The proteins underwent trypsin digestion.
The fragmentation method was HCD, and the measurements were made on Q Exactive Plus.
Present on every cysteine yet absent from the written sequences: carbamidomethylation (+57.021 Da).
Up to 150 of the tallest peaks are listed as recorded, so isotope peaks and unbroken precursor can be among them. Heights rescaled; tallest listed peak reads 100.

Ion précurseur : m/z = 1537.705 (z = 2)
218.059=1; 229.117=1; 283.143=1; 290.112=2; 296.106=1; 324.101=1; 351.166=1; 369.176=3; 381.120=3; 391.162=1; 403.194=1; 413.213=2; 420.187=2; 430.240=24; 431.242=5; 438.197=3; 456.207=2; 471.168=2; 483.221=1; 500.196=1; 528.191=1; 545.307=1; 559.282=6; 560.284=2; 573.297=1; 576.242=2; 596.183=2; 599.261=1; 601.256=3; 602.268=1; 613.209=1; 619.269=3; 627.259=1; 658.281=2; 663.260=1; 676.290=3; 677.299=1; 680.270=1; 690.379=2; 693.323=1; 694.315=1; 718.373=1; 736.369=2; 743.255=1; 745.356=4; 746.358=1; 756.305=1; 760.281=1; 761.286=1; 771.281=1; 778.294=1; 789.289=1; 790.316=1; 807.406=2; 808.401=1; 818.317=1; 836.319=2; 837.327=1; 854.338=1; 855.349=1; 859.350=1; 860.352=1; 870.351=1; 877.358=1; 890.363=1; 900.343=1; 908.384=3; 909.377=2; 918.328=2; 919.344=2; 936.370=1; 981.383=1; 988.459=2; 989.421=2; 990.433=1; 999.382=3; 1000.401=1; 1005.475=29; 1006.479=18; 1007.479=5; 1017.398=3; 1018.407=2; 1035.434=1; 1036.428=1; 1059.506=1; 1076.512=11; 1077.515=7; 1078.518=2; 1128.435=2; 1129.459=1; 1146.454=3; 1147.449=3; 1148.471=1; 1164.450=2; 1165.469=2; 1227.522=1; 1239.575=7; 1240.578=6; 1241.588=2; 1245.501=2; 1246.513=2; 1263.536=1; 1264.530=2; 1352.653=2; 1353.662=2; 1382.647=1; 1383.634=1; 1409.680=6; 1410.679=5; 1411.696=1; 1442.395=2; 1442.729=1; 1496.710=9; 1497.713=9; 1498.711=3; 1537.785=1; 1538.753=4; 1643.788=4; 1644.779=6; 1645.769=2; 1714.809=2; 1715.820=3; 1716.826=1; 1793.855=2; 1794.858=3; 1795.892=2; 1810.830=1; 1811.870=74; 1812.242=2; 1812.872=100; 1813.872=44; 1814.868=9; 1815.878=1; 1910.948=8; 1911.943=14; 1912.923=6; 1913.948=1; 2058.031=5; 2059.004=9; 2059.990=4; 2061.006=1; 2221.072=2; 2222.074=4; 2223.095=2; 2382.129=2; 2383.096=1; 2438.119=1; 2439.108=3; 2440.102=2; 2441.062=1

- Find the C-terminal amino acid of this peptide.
  Arginine, i.e. R.

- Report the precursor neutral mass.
  With 1.00728 as the proton mass, (m/z − 1.00728) × 2 = 3073.395 Da.

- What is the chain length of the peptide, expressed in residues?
  The peptide is 27 residues long.

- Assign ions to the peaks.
  - y4, 430.240
- y5, 559.282
- y6, 745.356
- y8, 1005.475
- y9, 1076.512
- y10, 1239.575
- y11, 1352.653
- y12, 1409.680
- y13, 1496.710
- y14, 1643.788
- y15, 1714.809
- y16, 1811.870
- y17, 1910.948
- y19, 2221.072
- y21, 2438.119
- b2, 229.117
- b8, 854.338
- b9, 1017.398
- b10, 1164.450
- b11, 1263.536
- y4-NH3, 413.213
- y8-NH3, 988.459
- y16-H2O, 1793.855
- y16-NH3, 1794.858
- b4-H2O, 369.176
- b5-H2O, 456.207
- b6-H2O, 619.269
- b7-H2O, 676.290
- b8-H2O, 836.319
- b9-H2O, 999.382
- b10-H2O, 1146.454
- internal GC, 218.059
- internal CY-CO, 296.106
- internal CY, 324.101
- internal YGC, 381.120
- internal PAFS, 403.194
- internal CYF, 471.168
- internal GCYF, 528.191
- internal PAFSGL, 573.297
- internal PYWE, 576.242
- y4 iso1, 431.242
- y5 iso1, 560.284
- b7-H2O iso1, 677.299
- y6 iso1, 746.358
- b8-H2O iso1, 837.327
- y8 iso1, 1006.479
- y8 iso2, 1007.479
- b9 iso1, 1018.407
- y9 iso1, 1077.515
- y9 iso2, 1078.518
- b10-H2O iso1, 1147.449
- y10 iso1, 1240.578
- y10 iso2, 1241.588
- b11 iso1, 1264.530
- y11 iso1, 1353.662
- y12 iso1, 1410.679
- y13 iso1, 1497.713
- y13 iso2, 1498.711
- y14 iso1, 1644.779
- y14 iso2, 1645.769
- y15 iso1, 1715.820
- y15 iso2, 1716.826
- y16 iso1, 1812.872
- y16 iso2, 1813.872
- y16 iso3, 1814.868
- y17 iso1, 1911.943
- y19 iso1, 2222.074
- y19 iso2, 2223.095
- y21 iso1, 2439.108
- y21 iso2, 2440.102

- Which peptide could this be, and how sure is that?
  {"EVGTSYGCYFVPAFSGLYAPYWEPSAR": 0.99}

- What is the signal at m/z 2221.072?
  At m/z 2221.072 the ion is y19, which denotes the last 19 residues (YFVPAFSGLYAPYWEPSAR), charge 1+.

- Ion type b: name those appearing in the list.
  b2, b8, b9, b10 and b11.